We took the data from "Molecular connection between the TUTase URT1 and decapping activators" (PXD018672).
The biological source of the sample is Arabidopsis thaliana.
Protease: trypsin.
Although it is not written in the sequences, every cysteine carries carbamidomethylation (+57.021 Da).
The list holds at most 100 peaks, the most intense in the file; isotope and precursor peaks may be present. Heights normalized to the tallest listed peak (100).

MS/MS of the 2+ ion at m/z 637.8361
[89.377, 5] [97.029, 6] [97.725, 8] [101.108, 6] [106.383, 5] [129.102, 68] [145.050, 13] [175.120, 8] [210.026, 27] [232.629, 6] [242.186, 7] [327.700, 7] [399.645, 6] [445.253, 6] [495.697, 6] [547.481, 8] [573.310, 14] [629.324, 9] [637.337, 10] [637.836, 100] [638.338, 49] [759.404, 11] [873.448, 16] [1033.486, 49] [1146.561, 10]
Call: KICNSVQGVNR - 0.99
PTMs: only the fixed ones; Molecular formula: C51H91N19O17S; Share of listed intensity explained: 62%; Backbone bonds with an ion: 7 of 10; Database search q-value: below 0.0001; Observed mass: 1273.658 Da
Assigned peaks: a1 101.108 | y1 175.120 | b2 242.186 | y4 445.253 | y5 573.310 | prec-NH3 2+ 629.324 | prec 2+ 637.836 | prec 2+ 13C 638.338 | y7 759.404 | y8 873.448 | y9 1033.486 | y10 1146.561